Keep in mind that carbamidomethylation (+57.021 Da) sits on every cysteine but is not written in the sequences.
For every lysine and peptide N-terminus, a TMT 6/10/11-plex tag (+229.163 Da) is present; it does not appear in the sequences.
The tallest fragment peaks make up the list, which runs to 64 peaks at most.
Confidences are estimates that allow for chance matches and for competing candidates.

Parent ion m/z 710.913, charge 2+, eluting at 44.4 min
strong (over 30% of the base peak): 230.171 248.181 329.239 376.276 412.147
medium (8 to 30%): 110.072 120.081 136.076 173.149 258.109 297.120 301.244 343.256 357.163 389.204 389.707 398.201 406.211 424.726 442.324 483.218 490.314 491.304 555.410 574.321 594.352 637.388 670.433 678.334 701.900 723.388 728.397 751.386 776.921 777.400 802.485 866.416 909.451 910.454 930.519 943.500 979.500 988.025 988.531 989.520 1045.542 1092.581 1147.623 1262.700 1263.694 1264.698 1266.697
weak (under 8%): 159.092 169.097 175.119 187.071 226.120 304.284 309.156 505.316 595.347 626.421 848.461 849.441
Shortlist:
* VILDMEDK [99%]
PTMs: only the fixed ones; Molecular formula: C57[13C]8H111N11[15N]2O19S; Share of listed intensity explained: 39%; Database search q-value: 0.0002; Neutral mass: 1419.811 Da; Order not fixed by the main ion series: M5-E6
Labelled peaks: 230.171 [intact tag]; 301.244 [a1]; 329.239 [b1]; 376.276 [y1]; 442.324 [b2]; 491.304 [y2]; 555.410 [b3]; 670.433 [b4]; 701.900 [precursor-H2O^2]; 751.386 [y4]; 866.416 [y5]; 930.519 [b6]; 979.500 [y6]; 1045.542 [b7]; 1092.581 [y7]

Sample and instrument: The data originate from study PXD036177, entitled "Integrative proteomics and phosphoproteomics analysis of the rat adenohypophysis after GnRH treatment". The sample material stems from Rattus norvegicus. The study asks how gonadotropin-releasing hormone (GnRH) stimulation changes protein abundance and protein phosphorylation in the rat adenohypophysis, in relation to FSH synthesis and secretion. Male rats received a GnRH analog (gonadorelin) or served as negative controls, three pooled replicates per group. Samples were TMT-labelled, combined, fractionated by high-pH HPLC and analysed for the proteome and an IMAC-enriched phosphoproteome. Sample conditions: material: adenohypophysis; multiplexed conditions: negative control and GnRH (gonadorelin) treated. The proteins underwent trypsin digestion. MS2 spectra: HCD, acquired on Q Exactive HF.